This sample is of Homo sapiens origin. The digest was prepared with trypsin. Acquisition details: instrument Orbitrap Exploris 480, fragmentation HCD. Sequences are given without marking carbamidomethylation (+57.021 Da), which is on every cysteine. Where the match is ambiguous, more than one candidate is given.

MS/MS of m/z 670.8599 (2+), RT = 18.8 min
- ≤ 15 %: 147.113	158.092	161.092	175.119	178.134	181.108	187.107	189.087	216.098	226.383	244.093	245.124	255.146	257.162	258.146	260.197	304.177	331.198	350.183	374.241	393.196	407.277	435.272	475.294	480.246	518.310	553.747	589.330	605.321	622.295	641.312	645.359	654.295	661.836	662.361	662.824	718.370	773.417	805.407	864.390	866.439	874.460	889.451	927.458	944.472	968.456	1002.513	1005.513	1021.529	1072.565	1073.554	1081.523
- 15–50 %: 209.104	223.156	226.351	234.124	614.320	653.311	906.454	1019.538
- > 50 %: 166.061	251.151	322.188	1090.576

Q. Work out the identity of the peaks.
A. {"y1": 147.113, "int(TS-CO)": 161.092, "int(HA-CO)": 181.108, "int(TS)": 189.087, "int(HA)": 209.104, "int(NT)": 216.098, "a2": 223.156, "int(EN)": 244.093, "b2": 251.151, "y2": 260.197, "b3-H2O": 304.177, "b3": 322.188, "y3": 374.241, "a4": 407.277, "b4": 435.272, "b5-H2O": 518.310, "y5": 589.330, "y11-H2O^2": 605.321, "y11^2": 614.320, "y6": 718.370, "y7": 805.407, "b8": 866.439, "y8": 906.454, "y9-NH3": 1002.513, "y9": 1019.538, "y10-H2O": 1072.565, "y10-NH3": 1073.554, "b10": 1081.523, "y10": 1090.576}

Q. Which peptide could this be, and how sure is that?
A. IHALTSENTNLK - 99%

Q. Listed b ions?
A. b2, b3, b4, b8 and b10.